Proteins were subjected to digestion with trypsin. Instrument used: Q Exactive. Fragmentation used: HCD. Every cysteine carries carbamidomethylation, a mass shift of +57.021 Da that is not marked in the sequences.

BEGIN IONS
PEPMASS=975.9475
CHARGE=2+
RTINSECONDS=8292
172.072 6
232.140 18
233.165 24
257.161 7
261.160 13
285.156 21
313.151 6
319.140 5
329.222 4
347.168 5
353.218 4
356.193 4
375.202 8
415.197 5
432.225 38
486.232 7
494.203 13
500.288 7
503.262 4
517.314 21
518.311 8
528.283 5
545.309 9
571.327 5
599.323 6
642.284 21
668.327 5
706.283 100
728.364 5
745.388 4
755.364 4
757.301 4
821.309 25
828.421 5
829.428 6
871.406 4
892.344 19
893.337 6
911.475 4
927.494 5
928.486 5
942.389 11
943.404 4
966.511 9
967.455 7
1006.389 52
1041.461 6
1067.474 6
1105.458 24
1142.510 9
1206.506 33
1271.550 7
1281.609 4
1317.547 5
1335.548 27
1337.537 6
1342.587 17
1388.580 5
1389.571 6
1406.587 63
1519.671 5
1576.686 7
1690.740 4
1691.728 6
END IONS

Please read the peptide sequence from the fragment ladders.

Precursor: m/z 975.9475; charge: 2+; neutral mass: 1949.880 Da.

The y ladder begins at 19.018 (water plus a proton) and is read from the C-terminus:
y2 232.140: +213.122 = a gap, perhaps G + R, or N + V
y3 347.168: +115.028 = D
y4 494.203: +147.035 = M(+15.99)
y6 706.283: +212.080 = a gap, perhaps D + P
y7 821.309: +115.026 = D
y8 892.344: +71.035 = A
y9 1006.389: +114.045 = N
y10 1105.458: +99.069 = V
y11 1206.506: +101.048 = T
y12 1335.548: +129.042 = E
y13 1406.587: +71.039 = A
y14 1519.671: +113.084 = L/I
y15 1576.686: +57.015 = G
y16 1690.740: +114.054 = N
Last y ion to MH+: 260.15 = a gap, perhaps F + L/I

The b-ion series, read from the N-terminus, with a start of 1.007 (one proton):
b2 261.160: +260.153 = a gap, perhaps F + L/I
b3 375.202: +114.042 = N
b4 432.225: +57.023 = G
b5 545.309: +113.084 = L/I
b7 745.388: +200.079 = a gap, perhaps A + E

That gives <260.153>NGLAETVNAD<212.080>M(+15.99)D<213.122>; these steps do not settle the rest. Read L as L or I.

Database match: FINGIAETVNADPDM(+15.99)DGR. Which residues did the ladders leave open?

FI accounts for the 260.153 gap (calc. 260.152).
PD accounts for the 212.080 gap (calc. 212.080).
GR accounts for the 213.122 gap (calc. 213.123).
Calculated mass 1949.879 Da; observed 1949.880 Da.

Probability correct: 99%
Fragment annotation:
y2 232.140
y3 347.168
y4 494.203
y6 706.283
y7 821.309
y8 892.344
y9 1006.389
y10 1105.458
y11 1206.506
y12 1335.548
y13 1406.587
y14 1519.671
y15 1576.686
y16 1690.740
b2 261.160
b3 375.202
b4 432.225
b5 545.309
b7 745.388
y6-CH4SO 642.284
y9-CH4SO 942.389
y10-CH4SO 1041.461
y11-CH4SO 1142.510
y12-CH4SO 1271.550
y12-H2O 1317.547
y13-CH4SO 1342.587
y13-H2O 1388.580
y13-NH3 1389.571
b4-NH3 415.197
b5-NH3 528.283
b6-NH3 599.323
b7-NH3 728.364
b8-H2O 828.421
b9-H2O 927.494
b9-NH3 928.486
a2 233.165
a5 517.314
internal NG 172.072
internal ING 285.156
internal NGIA 356.193